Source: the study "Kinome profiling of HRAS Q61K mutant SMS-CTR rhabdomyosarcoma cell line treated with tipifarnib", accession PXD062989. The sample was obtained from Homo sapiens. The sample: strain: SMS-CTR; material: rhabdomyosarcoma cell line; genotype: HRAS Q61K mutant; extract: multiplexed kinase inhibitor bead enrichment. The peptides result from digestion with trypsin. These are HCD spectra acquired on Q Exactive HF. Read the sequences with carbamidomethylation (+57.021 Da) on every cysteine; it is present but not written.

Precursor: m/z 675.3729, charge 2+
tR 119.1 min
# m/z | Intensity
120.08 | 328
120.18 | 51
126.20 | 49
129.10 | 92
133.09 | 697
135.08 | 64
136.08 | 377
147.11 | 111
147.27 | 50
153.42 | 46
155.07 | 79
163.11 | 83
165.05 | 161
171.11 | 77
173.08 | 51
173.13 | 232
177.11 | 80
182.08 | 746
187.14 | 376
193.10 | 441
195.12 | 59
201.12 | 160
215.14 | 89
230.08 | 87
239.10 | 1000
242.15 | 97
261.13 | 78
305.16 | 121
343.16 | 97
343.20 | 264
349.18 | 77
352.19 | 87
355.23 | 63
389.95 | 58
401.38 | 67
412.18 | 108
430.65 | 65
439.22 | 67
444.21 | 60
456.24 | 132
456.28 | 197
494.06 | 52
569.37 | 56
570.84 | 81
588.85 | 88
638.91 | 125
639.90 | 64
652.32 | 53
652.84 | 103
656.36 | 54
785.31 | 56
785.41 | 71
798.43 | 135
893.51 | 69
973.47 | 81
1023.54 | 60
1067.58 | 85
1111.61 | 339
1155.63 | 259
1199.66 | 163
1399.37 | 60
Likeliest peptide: TLQLLNDLSIGY
Probability: 0.90
Mods: none; Theoretical neutral mass: 1348.7238 Da; Share of listed intensity explained: 40%; Bond coverage: 9 of 11; Protein match: Exportin-7 (XPO7, Q9UIA9); Taxon: Homo sapiens; Measured neutral mass: 1348.731 Da
Identified fragments: imm(Y) 136.08, y(1) 182.08, a(2) 187.14, b(2) 215.14, y(2) 239.10, internal LND 343.16, b(3) 343.20, y(3) 352.19, internal LQL 355.23, y(4) 439.22, internal LLND 456.24, b(4) 456.28, b(5) 569.37, b(7) 798.43, b(8)-H2O 893.51